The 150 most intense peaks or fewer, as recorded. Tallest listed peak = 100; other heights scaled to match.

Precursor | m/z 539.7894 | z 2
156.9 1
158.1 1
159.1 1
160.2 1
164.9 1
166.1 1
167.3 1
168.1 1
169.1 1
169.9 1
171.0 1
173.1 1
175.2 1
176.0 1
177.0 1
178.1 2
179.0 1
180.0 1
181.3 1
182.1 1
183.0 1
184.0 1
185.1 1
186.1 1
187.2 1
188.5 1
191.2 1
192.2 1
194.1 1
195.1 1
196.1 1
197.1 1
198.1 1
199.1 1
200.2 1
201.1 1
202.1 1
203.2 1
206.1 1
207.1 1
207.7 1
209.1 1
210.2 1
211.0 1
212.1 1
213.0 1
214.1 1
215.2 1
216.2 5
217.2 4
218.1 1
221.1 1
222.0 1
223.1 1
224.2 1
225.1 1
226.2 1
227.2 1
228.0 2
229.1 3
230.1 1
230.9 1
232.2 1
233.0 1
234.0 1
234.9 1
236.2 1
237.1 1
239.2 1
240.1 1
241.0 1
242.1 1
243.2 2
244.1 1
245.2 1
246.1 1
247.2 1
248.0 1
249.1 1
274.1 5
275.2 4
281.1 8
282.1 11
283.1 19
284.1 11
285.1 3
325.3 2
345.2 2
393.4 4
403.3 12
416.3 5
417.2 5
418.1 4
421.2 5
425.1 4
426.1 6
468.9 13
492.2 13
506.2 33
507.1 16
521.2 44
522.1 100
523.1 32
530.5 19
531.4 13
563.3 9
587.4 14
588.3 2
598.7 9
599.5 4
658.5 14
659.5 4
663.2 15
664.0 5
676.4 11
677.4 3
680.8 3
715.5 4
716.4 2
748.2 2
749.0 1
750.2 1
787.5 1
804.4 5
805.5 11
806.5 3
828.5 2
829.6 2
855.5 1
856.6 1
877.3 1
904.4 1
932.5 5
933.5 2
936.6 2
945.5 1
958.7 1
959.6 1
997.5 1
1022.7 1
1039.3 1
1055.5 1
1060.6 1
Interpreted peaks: y3 +QQK (403.3), y5 +AL (587.4), y6 +A (658.5), y7 +F (805.5), y8^2 +M (468.9), b3 +AAM (274.1), b4 +F (421.2), b5 +A (492.2), b6 +A (563.3), b7 +L (676.4), b8 +Q (804.4), b9 +Q (932.5), a4 (393.4), y5+i (588.3), y6+i (659.5), b7+i (677.4), y7+i (806.5), b9+i (933.5)
Candidate peptides:
  AAMFAALQQK - almost certain
Chemical formula: C48H79N13O13S
Calculated mass: 1077.5641 Da
Error: +0.1 ppm
Explained intensity: 23%
Bonds covered: 8 of 9
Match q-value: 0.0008
Protein match: SWI/SNF chromatin-remodeling complex subunit SWI1 (SWI1, P09547)
Organism: Saccharomyces cerevisiae
Measured neutral mass: 1077.564 Da

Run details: The biological material was derived from Saccharomyces cerevisiae. Experimental condition: material: Snf2-GFP affinity purification; extract: GFP nanobody pull-down, in-gel trypsin digest. The enzyme used for digestion was trypsin. Instrument for these spectra: Orbitrap Fusion. Expect fragment mass errors of up to 0.5 m/z.